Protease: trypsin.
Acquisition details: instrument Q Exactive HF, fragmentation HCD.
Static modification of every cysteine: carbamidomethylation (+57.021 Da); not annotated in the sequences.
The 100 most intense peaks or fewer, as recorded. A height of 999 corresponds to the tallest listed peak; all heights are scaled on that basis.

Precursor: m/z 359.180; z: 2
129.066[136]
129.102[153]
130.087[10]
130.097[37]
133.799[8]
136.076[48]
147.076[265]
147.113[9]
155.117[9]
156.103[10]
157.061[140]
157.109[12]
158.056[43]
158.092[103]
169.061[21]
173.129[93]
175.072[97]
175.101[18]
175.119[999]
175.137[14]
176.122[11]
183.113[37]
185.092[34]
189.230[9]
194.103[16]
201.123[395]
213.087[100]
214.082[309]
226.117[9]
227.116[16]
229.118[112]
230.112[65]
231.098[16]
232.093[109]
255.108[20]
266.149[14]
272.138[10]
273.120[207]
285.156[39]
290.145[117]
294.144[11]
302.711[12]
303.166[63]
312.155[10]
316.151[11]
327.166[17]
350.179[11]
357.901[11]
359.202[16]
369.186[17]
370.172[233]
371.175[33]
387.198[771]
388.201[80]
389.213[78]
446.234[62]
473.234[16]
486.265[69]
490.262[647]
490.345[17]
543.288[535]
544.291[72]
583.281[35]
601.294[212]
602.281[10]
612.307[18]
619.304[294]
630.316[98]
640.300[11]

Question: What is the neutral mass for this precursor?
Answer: 716.345 Da [(m/z − 1.00728) × 2].

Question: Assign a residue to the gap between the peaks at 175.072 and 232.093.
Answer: That is a gap of 57.021, so it matches glycine (G) (residue mass 57.021).

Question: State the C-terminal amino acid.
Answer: R, that is, arginine.

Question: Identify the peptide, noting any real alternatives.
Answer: {"SSGVPDR": "high"}

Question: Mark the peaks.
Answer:
- a2, 147.076
- b2-H2O, 157.061
- y1-H2O, 157.109
- y1-NH3, 158.092
- b2, 175.072
- y1, 175.119
- y1 isotope, 176.122
- internal-PD-CO, 185.092
- internal-PD, 213.087
- b3-H2O, 214.082
- b3, 232.093
- y2-H2O, 272.138
- y2-NH3, 273.120
- y2, 290.145
- internal-VPD, 312.155
- p-H2O++, 350.179
- y3-H2O, 369.186
- y3-NH3, 370.172
- y3-NH3 isotope, 371.175
- y3, 387.198
- y3 isotope, 388.201
- y4, 486.265
- y5, 543.288
- y5 isotope, 544.291
- y6-H2O, 612.307
- y6, 630.316

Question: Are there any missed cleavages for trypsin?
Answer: Missed cleavages: none.

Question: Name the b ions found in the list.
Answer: b2 and b3.